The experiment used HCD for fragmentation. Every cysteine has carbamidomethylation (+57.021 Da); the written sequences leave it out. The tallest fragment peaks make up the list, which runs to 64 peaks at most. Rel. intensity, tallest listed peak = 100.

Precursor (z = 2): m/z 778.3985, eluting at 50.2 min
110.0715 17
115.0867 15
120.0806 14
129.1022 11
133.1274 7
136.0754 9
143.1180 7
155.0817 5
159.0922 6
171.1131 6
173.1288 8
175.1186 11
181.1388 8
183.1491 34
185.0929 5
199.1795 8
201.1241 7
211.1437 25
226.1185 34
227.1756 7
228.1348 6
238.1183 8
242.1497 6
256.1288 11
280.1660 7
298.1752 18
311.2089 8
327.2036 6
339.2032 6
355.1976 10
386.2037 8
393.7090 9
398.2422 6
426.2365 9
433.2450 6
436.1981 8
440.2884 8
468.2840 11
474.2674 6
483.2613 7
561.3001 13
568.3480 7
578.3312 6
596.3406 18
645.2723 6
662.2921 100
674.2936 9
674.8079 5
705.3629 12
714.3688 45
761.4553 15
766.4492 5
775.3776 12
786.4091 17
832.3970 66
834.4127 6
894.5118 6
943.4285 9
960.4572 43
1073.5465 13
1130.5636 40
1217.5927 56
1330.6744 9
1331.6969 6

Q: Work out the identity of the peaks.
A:
ion	m/z
y1 +R	175.1186
y3 +CT	436.1981
y5 +PE	662.2921
y6 +L	775.3776
y7 +G	832.3970
y8 +Q	960.4572
y9 +L	1073.5465
y10 +G	1130.5636
y11 +S	1217.5927
y12 +L	1330.6744
y13²⁺ +P	714.3688
b3 +GAP	226.1185
b4 +L	339.2032
b5 +S	426.2365
b6 +G	483.2613
b7 +L	596.3406
b10 +QGL	894.5118
y5-NH3	645.2723
y8-NH3	943.4285
y13-H2O²⁺	705.3629
b7-H2O	578.3312
a4	311.2089
a5	398.2422
a7	568.3480
internal-GL-CO	143.1180
internal-GL	171.1131
internal-LS-CO	173.1288
internal-PL-CO	183.1491
internal-LS	201.1241
internal-PL	211.1437
internal-LQ	242.1497
internal-PLS-H2O	280.1660
internal-PLS	298.1752
internal-PLSG	355.1976
internal-SGLQ	386.2037
internal-PLSGL	468.2840

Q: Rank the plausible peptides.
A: GAPLSGLQGLPECTR 0.99